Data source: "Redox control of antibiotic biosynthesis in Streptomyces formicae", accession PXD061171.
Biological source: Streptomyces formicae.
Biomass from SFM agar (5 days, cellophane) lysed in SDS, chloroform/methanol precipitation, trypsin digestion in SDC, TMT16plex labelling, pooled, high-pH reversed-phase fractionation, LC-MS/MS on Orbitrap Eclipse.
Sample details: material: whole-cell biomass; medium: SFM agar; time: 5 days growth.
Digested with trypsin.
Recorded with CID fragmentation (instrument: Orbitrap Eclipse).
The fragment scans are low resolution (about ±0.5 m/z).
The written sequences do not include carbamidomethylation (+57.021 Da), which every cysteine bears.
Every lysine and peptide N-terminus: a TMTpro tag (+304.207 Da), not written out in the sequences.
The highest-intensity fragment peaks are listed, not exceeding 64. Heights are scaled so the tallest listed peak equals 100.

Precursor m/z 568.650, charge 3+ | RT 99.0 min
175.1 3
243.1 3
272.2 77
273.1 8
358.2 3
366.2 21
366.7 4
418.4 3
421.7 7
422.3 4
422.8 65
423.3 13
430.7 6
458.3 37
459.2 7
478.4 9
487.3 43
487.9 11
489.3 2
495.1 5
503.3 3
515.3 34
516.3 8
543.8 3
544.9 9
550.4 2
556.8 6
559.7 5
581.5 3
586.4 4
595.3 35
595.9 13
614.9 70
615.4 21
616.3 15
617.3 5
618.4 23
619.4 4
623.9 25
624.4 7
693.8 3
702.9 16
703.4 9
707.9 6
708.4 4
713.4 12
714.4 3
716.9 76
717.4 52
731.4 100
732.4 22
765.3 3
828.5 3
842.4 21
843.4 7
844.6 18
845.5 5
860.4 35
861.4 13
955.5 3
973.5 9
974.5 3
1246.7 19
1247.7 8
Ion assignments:
y1: 175.1
y2: 272.2
y3: 458.3
y4: 515.3
y5: 616.3
y6++: 366.2
y7: 860.4
y7++: 430.7
y8: 973.5
y9++: 543.8
b1: 418.4
b2: 489.3
b3: 618.4
b5: 844.6
b5++: 422.8
b7++: 544.9
b8++: 595.3
b9: 1246.7
b9++: 623.9
b10++: 716.9
b11++: 765.3
y7-H2O: 842.4
y7-H2O++: 421.7
b8-H2O++: 586.4
b9-H2O++: 614.9
b10-H2O++: 707.9
a4: 703.4
b6-H2O++ or y8-H2O++: 478.4
y8++ or b6++: 487.3
y6-H2O or b4-H2O: 713.4
b4 or y6: 731.4
y3 isotope: 459.2
y4 isotope: 516.3
y5 isotope: 617.3
b3 isotope: 619.4
b5 isotope: 845.5
y7 isotope: 861.4
y8 isotope: 974.5
b9 isotope: 1247.7
Putative IDs: {"IAELLEDTGWPR": 0.99}
Modifications: only the fixed ones
Formula: C71[13C]7H123N17[15N]2O23
Calculated monoisotopic mass: 1702.9215 Da
Bond coverage: 11 of 11
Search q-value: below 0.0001
Protein: Uncharacterized protein (KY5_4970, A0A291QEJ6)
Location: 506-517
Organism: Streptomyces formicae
Stretches of unproven order: none